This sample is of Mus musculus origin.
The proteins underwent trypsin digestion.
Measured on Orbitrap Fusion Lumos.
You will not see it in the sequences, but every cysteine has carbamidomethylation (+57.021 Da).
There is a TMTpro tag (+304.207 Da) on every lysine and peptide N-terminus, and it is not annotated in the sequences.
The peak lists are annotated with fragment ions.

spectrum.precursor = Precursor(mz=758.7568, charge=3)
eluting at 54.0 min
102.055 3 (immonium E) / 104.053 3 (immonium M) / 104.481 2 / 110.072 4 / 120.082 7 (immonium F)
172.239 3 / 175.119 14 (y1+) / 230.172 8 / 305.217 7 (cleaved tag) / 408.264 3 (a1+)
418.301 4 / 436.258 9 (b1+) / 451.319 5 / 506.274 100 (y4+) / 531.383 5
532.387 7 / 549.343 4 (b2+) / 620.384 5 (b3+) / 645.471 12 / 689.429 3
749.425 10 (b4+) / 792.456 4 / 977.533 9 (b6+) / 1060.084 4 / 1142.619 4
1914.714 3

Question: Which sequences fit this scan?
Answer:
* MLAELDMLKDPSFR, probability 99%

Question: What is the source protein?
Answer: Sorting nexin-13 (Snx13, Q6PHS6), residues 512 to 525.

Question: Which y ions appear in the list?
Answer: y1 and y4.